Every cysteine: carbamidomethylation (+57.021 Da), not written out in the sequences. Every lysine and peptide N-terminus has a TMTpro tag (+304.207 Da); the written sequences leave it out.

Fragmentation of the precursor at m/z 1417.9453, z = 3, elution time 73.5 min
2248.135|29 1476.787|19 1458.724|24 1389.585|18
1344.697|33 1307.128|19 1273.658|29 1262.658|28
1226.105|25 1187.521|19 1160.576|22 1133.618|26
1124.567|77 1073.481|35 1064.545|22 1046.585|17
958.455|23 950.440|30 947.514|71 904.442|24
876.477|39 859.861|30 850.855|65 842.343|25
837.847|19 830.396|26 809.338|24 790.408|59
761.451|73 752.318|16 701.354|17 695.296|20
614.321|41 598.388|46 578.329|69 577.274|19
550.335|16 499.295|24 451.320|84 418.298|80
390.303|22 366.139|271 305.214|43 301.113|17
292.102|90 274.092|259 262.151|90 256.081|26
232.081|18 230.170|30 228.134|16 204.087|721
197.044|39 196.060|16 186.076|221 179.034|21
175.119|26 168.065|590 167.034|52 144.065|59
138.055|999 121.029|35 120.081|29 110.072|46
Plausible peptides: {"LCPDCPLLAPLN[Glycan:HexNAc4Hex5NeuAc2]DSR via the M+2 peak": 0.90}
Calculated mass: 4248.8131 Da
Explained intensity: 76%
Bond coverage: 9 of 14
Protein's organism: Bos taurus
Measured neutral mass: 4250.814 Da (M+2 peak)
Explained peaks:
2248.135|29[Y1] 1476.787|19[none] 1458.724|24[none] 1389.585|18[none]
1344.697|33[b9] 1307.128|19[Y3^2] 1273.658|29[b8] 1262.658|28[none]
1226.105|25[Y2^2] 1187.521|19[none] 1160.576|22[b7] 1133.618|26[none]
1124.567|77[Y1^2] 1073.481|35[none] 1064.545|22[none] 1046.585|17[none]
958.455|23[none] 950.440|30[b5] 947.514|71[none] 904.442|24[none]
876.477|39[none] 859.861|30[none] 850.855|65[none] 842.343|25[none]
837.847|19[none] 830.396|26[none] 809.338|24[none] 790.408|59[b4]
761.451|73[none] 752.318|16[none] 701.354|17[y6] 695.296|20[none]
614.321|41[none] 598.388|46[none] 578.329|69[b2] 577.274|19[none]
550.335|16[a2] 499.295|24[none] 451.320|84[none] 418.298|80[b1]
390.303|22[a1] 366.139|271[HexHexNAc] 305.214|43[intact tag] 301.113|17[none]
292.102|90[NeuAc] 274.092|259[NeuAc-H2O] 262.151|90[y2] 256.081|26[none]
232.081|18[none] 230.170|30[none] 228.134|16[int. LN] 204.087|721[HexNAc]
197.044|39[none] 196.060|16[none] 186.076|221[HexNAc-H2O] 179.034|21[none]
175.119|26[y1] 168.065|590[HexNAc-2H2O] 167.034|52[none] 144.065|59[HexNAc fragment]
138.055|999[HexNAc fragment] 121.029|35[none] 120.081|29[none] 110.072|46[none]

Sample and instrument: Taxon: Homo sapiens. Experimental condition: strain: PC3; fraction: 7. enzyme=trypsin. Recorded with HCD fragmentation (instrument: Q Exactive).